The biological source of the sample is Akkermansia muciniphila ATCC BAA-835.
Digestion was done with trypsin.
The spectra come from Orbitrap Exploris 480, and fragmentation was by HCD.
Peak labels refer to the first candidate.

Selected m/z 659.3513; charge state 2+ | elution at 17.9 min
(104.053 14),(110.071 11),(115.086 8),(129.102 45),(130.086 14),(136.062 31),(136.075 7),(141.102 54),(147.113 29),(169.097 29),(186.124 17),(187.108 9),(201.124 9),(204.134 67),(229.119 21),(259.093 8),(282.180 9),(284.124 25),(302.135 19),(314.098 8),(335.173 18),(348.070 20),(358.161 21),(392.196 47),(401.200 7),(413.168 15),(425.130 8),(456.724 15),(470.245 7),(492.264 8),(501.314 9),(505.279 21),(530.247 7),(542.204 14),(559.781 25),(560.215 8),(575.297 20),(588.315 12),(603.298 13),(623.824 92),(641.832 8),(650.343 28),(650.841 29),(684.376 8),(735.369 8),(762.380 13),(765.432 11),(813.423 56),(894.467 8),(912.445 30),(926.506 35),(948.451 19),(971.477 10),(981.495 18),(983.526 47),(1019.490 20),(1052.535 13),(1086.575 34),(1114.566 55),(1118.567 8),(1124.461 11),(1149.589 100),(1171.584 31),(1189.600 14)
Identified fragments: 147.11: y1 +K; 204.13: y2 +G; 335.17: y3 +M; 392.20: y4 +G; 505.28: y5 +I; 735.37: y7 +TE; 588.32: y11++; 623.82: y12++ +A; 470.25: b5; 684.38: b7 +LT; 813.42: b8 +E; 926.51: b9 +I; 983.53: b10 +G; 492.26: b10++; 1114.57: b11 +M; 1171.58: b12 +G; 129.10: y1-H2O; 130.09: y1-NH3; 186.12: y2-H2O; 187.11: y2-NH3; 115.09: a2; 1086.58: a11; 650.34: parent-H2O++; 650.84: parent-NH3++; 401.20: int TEIG; 104.05: imm M
Interpretation: AAGNRLTEIGMGK
ID confidence: 0.99
Molecular formula: C54H96N18O18S
Calculated mass: 1316.6871 Da
Precursor mass error: +0.7 ppm
Bonds covered: 10 of 12
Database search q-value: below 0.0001
Source protein: AsmA-like C-terminal domain-containing protein (Amuc_1323, B2UKM4)
Residues: 438-450
Organism: Akkermansia muciniphila
Precursor neutral mass: 1316.688 Da